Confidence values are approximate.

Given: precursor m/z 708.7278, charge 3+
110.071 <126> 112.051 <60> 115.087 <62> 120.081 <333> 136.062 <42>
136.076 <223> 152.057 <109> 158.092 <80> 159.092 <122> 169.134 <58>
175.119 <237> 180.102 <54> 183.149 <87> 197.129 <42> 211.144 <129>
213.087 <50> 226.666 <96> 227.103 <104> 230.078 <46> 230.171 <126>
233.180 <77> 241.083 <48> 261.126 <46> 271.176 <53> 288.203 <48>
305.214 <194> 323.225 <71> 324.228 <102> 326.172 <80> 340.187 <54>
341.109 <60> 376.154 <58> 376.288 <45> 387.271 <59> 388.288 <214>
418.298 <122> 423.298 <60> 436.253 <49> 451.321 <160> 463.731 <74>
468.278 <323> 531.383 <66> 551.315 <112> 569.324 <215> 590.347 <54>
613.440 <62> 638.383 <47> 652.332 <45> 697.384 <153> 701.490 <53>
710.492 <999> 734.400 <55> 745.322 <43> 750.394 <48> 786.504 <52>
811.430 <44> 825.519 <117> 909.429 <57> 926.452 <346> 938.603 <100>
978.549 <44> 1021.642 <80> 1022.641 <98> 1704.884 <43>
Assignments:
175.119 y1+ +R
288.203 y2+ +L
387.271 y3+ +V
613.440 y5+ +LI
710.492 y6+ +P
825.519 y7+ +D
938.603 y8+ +I
468.278 b1+ +(tmtpro)-Y
569.324 b2+ +T
697.384 b3+ +Q
811.430 b4+ +N
926.452 b5+ +D
158.092 y1-NH3+
271.176 y2-NH3+
1021.642 y9-CH4SO+
551.315 b2-H2O+
909.429 b5-NH3+
183.149 int. PL-CO
211.144 int. PL
213.087 int. DP
230.078 int. ND
261.126 int. LM(ox)
324.228 int. PLI
326.172 int. IDP
376.154 int. DLM(ox)
423.298 int. PLIV
136.076 imm. Y
305.214 tag ion
1022.641 y9-CH4SO+ iso1
Leading candidate: (tmtpro)-YTQNDLM(ox)IDPLIVLR (high, 99%)
Calculated mass: 2123.1621 Da
Explained intensity: 60%
Source protein: Integrator complex subunit 2 (INTS2, Q9H0H0)
Protein positions: 848-862
Precursor neutral mass: 2123.162 Da

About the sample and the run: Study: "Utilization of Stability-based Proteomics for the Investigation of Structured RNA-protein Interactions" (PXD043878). Derived from Homo sapiens. Recorded for this sample: strain: LNCaP; material: nuclear lysate. The digesting enzyme was trypsin. Fragment spectra were generated by HCD and measured on Orbitrap Exploris 480.